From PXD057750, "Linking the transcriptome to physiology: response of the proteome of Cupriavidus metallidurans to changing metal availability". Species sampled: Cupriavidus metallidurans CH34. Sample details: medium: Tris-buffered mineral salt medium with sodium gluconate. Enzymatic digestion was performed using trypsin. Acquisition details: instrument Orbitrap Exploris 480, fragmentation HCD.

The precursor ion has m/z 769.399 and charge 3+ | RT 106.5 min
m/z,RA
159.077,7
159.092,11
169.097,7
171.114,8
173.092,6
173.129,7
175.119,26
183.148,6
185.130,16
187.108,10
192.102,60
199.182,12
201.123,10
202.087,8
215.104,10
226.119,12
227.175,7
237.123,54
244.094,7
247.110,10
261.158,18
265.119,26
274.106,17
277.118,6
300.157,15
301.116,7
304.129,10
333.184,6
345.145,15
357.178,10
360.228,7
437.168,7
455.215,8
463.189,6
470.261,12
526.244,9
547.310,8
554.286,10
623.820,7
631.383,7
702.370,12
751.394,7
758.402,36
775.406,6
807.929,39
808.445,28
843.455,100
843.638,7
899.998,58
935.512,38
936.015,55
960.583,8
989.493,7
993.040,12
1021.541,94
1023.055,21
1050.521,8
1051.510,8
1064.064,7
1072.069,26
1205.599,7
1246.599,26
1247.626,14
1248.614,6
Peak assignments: 159.077 internal TG, 171.114 internal AV, 175.119 y1, 185.130 internal AL, 237.123 a2, 244.094 internal GDA, 247.110 b2-H2O, 265.119 b2, 274.106 internal TGD, 300.157 internal DAL, 304.129 b3-H2O, 357.178 internal GDAL, 437.168 b4, 547.310 y5, 623.820 y12++, 758.402 y14++, 775.406 y7, 807.929 y15++, 843.455 y16++, 899.998 y17++, 935.512 y18++, 936.015 y18++ M+1, 993.040 y19++, 1021.541 y20++, 1072.069 y21++, 1246.599 y12
Top hit: YTGDALAVLRPGSTEEVAAVMR
Match confidence: 0.99
Theoretical neutral mass: 2305.1736 Da; Matched intensity: 63%; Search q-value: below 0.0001; Order not shown by the fragments: L9-R10, P11-E15, E16-V17, A18-M21